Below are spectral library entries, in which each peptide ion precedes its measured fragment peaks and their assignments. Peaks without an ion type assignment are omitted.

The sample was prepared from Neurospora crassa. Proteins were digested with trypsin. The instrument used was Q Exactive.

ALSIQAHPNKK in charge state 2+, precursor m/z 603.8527
101.0710:65 "immonium Q"; 110.0720:669 "immonium H"; 129.1030:1000 "y1-18"; 130.0860:215 "y1-17"; 147.1130:273 "y1"; 157.1340:525 "a2"
173.1280:273 "internal LS-28"; 183.1120:62 "internal LS-18"; 185.1290:318 "b2"; 201.1240:293 "internal LS"; 212.1040:171 "internal PN"; 254.1500:179 "b3-18"
272.1610:167 "b3"; 340.1990:91 "internal PNK"; 486.3050:627 "y4"; 694.3970:231 "y6"; 805.4270:155 "y7-17"; 1022.5690:156 "y9"
Probability correct: 99%

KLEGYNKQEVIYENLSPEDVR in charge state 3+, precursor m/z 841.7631
136.0760:423 "immonium Y"; 175.1190:211 "y1"; 242.1870:42 "b2"; 258.1090:47 "internal QE"; 274.1870:1000 "y2"; 293.1140:88 "internal YE"
342.1290:104 "internal PED"; 371.2320:48 "b3"; 389.2130:82 "y3"; 586.8000:46 "b10-17^2"; 591.3080:114 "b5"; 615.3110:405 "y5"
688.3290:42 "b6-17"; 702.3410:560 "y6"; 705.3600:142 "b6"; 815.4250:165 "y7"; 816.4140:90 "b7-17"; 833.4410:116 "b7"
929.4680:281 "y8"; 1058.5150:140 "y9"; 1059.5050:102 "b18-17^2"; 1090.5560:45 "b9"; 1221.5800:259 "y10"; 1334.6460:49 "y11"
Probability correct: 99%